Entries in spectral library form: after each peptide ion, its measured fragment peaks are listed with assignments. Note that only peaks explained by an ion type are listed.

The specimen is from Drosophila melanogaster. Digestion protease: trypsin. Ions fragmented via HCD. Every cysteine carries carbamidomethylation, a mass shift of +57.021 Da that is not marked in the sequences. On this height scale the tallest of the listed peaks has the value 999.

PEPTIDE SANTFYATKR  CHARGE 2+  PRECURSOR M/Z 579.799
120.081 169 imm F
131.082 428 a2
136.076 252 imm Y
158.093 90 y1-NH3
159.077 332 b2
175.120 999 y1
287.136 96 ANT internal
356.157 113 b4-H2O
374.168 147 b4
475.302 427 y4
503.226 91 b5-H2O
638.364 899 y5
785.431 893 y6
886.484 423 y7
983.503 141 y8-NH3
1000.522 274 y8
Match confidence: 0.99

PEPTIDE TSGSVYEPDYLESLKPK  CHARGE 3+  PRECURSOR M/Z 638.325
129.103 609 y1-H2O
136.076 999 imm Y
147.113 192 y1
161.093 673 a2
171.077 164 b2-H2O
189.088 428 b2
226.120 253 GSV-H2O internal
226.156 151 y2-H2O
228.099 214 b3-H2O
244.130 138 GSV internal
244.166 468 y2
315.131 189 b4-H2O
372.262 170 y3
376.152 175 PDY internal
414.199 99 b5-H2O
572.380 328 y5
595.329 410 y10++
618.279 146 PDYLE internal
701.422 437 y6
814.509 189 y7
977.568 201 y8
1092.602 125 y9
1189.651 954 y10
1318.687 130 y11
Match confidence: 0.99

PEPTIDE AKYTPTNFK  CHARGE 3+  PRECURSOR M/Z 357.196
101.108 46 imm K
120.082 118 imm F
129.103 999 y1-H2O
130.087 428 y1-NH3
136.076 260 imm Y
147.113 508 y1
200.140 60 b2
294.183 108 y2
313.152 55 PTN internal
391.200 36 y3-NH3
408.227 93 y3
464.253 66 b4
491.264 38 y4-H2O
509.274 124 y4
588.315 113 y5-H2O
606.328 64 y5
Match confidence: 0.99

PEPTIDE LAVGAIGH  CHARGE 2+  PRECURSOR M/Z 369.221
110.072 434 imm H
156.078 859 y1
157.134 906 a2
185.129 915 b2
195.089 185 y2-H2O
213.099 999 y2
228.135 224 AVG internal
242.151 160 GAI internal
326.183 215 y3
397.221 140 y4
454.243 680 y5
553.312 478 y6
624.353 170 y7
Match confidence: 0.99